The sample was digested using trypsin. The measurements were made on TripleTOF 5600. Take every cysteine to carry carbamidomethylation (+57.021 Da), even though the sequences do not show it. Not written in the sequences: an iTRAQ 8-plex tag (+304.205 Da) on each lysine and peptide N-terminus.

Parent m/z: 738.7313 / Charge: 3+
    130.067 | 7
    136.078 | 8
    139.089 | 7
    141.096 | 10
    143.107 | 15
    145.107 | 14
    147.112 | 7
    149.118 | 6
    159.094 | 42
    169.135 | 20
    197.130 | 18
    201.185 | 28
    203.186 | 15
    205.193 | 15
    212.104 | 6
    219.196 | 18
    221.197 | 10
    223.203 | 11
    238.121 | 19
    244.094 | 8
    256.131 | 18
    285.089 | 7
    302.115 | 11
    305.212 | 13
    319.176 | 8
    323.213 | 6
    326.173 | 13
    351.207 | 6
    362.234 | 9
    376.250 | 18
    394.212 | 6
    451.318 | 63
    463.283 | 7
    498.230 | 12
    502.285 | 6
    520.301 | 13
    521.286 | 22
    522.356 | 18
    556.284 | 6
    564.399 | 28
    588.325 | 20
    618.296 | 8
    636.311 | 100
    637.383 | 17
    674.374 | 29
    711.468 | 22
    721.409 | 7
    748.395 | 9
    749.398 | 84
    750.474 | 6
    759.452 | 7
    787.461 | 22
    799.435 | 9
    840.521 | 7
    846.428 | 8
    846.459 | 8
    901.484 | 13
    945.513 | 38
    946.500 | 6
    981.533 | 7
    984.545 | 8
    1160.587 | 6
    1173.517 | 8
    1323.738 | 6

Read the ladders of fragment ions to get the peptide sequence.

Precursor m/z 738.7313 at 3+ works out to 2213.172 Da neutral mass.

y fragments, read from the C-terminus, starting with one water and one proton (19.018):
y1 451.318: +432.300 = K(+304.21)
y2 564.399: +113.081 = L/I
y3 711.468: +147.069 = F
y4 840.521: +129.053 = E
From the end of the y ladder to the whole peptide (MH+): 1373.66 = a gap of unknown composition

For the b series, read from the N-terminus and start from a proton (1.007):
b2 521.286: +520.279 = a gap that may be D + T, or E + S, after taking off the terminal +304.21 (this step gives no order)
b3 636.311: +115.025 = D
b4 749.398: +113.087 = L/I
b5 846.459: +97.061 = P
b6 945.513: +99.054 = V

b 945.513 plus y 840.521 differs from the neutral mass plus two protons by 429.15 = a gap of unknown composition

Sequence with mass gaps: [520.279]DLPV[429.15]EFLK. Leu and Ile weigh the same, so both are written L.

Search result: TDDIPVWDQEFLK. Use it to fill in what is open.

[+304.2054]-TD accounts for the 520.279 gap (calc. 520.280).
WDQ accounts for the 429.15 gap (calc. 429.165).
Total: 2213.183 Da calculated, 2213.172 Da from the precursor.

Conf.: 0.99
Annotated peaks:
  159.09 imm W
  197.13 PV internal
  244.09 DQ internal
  302.12 WD internal
  305.21 cleaved tag
  326.17 DIP internal
  451.32 y1
  498.23 PVWD internal
  521.29 b2
  564.40 y2
  618.30 b3-H2O
  636.31 b3
  711.47 y3
  749.40 b4
  840.52 y4
  846.46 b5
  945.51 b6